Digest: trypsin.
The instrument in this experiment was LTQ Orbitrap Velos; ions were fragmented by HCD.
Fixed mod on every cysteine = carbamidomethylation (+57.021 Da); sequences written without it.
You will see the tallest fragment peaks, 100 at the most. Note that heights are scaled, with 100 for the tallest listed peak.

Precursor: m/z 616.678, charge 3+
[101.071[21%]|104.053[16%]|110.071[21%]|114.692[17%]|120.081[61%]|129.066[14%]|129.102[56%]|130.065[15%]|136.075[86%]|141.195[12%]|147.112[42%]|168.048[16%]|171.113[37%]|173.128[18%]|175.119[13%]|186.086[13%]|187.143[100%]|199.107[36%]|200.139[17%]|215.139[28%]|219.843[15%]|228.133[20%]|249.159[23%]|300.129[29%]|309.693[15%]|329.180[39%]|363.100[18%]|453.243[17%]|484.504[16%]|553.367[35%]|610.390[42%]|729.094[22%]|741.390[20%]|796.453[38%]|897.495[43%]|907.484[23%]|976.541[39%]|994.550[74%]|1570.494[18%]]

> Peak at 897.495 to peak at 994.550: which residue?
Here the gap is 97.055, a match for proline (P) with its residue mass of 97.053.

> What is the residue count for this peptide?
18 residues long.

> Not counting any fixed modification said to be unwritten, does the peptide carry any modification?
The answer is no.

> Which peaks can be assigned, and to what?
y1 +K 147.112; y5 553.367; y6 +G 610.390; y8 +GE 796.453; y9 +T 897.495; y10 +P 994.550; b2 +TL 215.139; b3 +N 329.180; b7 741.390; y1-H2O 129.102; y10-H2O 976.541; a2 187.143; internal PT-CO 171.113; internal GQ 186.086; internal PT 199.107; internal LN-CO 200.139; internal LN 228.133; internal NGQ 300.129; imm Q 101.071

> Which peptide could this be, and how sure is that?
TLNINGQIPTGEGPPLVK (prob. 99%)

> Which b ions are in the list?
b2, b3 and b7.